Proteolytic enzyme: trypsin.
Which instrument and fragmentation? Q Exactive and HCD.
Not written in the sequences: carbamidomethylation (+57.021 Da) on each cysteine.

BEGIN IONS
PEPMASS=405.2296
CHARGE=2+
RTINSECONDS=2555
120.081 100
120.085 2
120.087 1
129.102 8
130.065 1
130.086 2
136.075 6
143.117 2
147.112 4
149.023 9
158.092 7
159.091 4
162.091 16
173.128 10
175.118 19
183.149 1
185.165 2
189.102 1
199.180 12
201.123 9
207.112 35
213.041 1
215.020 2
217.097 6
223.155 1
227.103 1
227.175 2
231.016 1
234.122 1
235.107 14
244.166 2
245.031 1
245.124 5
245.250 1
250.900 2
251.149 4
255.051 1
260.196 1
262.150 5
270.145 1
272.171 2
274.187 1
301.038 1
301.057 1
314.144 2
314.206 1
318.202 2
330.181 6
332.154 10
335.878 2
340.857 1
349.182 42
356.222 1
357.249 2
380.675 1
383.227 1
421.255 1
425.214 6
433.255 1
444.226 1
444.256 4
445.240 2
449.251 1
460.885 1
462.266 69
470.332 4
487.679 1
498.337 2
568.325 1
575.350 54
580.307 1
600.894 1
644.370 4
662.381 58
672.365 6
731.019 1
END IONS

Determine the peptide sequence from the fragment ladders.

The precursor m/z of 405.2296 at charge 2+ translates to a neutral mass of 808.445 Da.

y series | from C-terminus | start H2O + H+ (19.018):
y1 175.118: +156.100 = R
y2 262.150: +87.032 = S
y3 349.182: +87.032 = S
y4 462.266: +113.084 = L/I
y5 575.350: +113.084 = L/I
y6 662.381: +87.031 = S
Interval from the last y ion to the full peptide (MH+): 147.07 = F

The peptide FSIISSR is the match, with a theoretical mass of 808.444 Da. The mass differences alone cannot distinguish L from I.

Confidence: near certain
Fragment assignments: imm F (120.081), y1-NH3 (158.092), internal SI-CO (173.128), y1 (175.118), internal II-CO (199.180), internal SI (201.123), a2 (207.112), b2-H2O (217.097), internal II (227.175), b2 (235.107), y2-NH3 (245.124), y2 (262.150), internal SII (314.206), b3-H2O (330.181), y3-NH3 (332.154), y3 (349.182), y4-H2O (444.256), y4-NH3 (445.240), y4 (462.266), y5 (575.350), y6-H2O (644.370), y6 (662.381)